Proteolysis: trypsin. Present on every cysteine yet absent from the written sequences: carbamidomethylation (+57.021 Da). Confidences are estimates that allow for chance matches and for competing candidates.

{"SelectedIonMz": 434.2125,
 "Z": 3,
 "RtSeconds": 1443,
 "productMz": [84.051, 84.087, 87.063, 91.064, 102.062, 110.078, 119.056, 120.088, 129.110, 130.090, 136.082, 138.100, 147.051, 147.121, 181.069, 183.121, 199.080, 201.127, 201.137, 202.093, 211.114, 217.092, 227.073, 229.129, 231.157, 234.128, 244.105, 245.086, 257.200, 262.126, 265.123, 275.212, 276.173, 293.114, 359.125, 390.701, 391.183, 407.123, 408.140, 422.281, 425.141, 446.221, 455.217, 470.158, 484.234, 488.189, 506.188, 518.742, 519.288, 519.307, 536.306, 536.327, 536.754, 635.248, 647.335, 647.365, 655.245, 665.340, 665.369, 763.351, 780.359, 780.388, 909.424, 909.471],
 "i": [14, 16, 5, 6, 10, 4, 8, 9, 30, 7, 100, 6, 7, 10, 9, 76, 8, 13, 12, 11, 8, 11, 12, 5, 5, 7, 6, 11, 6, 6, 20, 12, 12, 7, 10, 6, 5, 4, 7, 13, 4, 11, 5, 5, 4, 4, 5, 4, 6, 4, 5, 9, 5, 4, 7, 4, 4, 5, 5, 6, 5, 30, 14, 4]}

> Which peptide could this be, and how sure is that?
- EVYEDENFKK | almost certain

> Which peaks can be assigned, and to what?
275.212 y2
422.281 y3
536.327 y4
665.369 y5
780.388 y6
390.701 y6 2+
909.424 y7
455.217 y7 2+
536.754 y8 2+
257.200 y2-H2O
519.288 y4-NH3
647.365 y5-H2O
763.351 y6-NH3
446.221 y7-H2O 2+
201.127 a2

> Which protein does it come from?
L-glutamate gamma-semialdehyde dehydrogenase (F7218_02085, A0A7K1NZN3, Helicobacter pylori), residues 785 to 794 (not unique: other genes encoding it, 38).

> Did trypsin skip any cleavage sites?
Missed sites: 1, after K9.

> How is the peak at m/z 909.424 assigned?
The identity of the m/z 909.424 peak is y7: the last 7 residues (EDENFKK), charge 1+.